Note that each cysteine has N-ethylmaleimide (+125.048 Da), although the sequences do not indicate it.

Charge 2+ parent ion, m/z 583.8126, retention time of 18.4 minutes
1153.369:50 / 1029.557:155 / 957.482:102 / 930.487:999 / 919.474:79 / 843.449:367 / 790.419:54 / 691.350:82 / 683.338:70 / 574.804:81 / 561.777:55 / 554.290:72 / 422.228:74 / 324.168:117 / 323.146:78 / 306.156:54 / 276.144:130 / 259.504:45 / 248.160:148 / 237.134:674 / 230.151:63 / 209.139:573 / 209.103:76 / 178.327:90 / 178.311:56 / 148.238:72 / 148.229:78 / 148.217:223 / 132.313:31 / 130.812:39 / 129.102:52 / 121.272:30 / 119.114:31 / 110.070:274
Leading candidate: HVSPAGAAVETK (confident, 99%)
Chemical formula: C50H83N15O17; Precursor error: +1.3 ppm; Backbone bonds with an ion: 6 of 11; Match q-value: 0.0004; Order taken from the database: P4-A8, T11-K12
Assignments: 930.49 (y10) | 237.13 (b2) | 209.14 (a2) | 843.45 (y9) | 110.07 (imm(H)) | 1029.56 (y11) | 248.16 (y2) | 324.17 (b3) | 691.35 (b8) | 574.80 (parent-H2O 2+) | 422.23 (y9 2+) | 230.15 (y2-H2O) | 790.42 (b9) | 306.16 (b3-H2O) | 129.10 (y1-H2O)

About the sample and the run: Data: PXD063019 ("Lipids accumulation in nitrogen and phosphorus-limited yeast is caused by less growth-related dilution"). The study's record names Yarrowia lipolytica and Rhodotorula toruloides. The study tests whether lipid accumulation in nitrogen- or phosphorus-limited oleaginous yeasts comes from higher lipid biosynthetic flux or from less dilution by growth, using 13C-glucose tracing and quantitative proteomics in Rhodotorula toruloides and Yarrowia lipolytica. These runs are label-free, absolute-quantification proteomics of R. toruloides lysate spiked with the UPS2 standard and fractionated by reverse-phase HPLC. Sample conditions: strain: IFO0880; material: cells; method: label-free data-dependent acquisition, Orbitrap Fusion Lumos. Protease: trypsin. The method of fragmentation was HCD.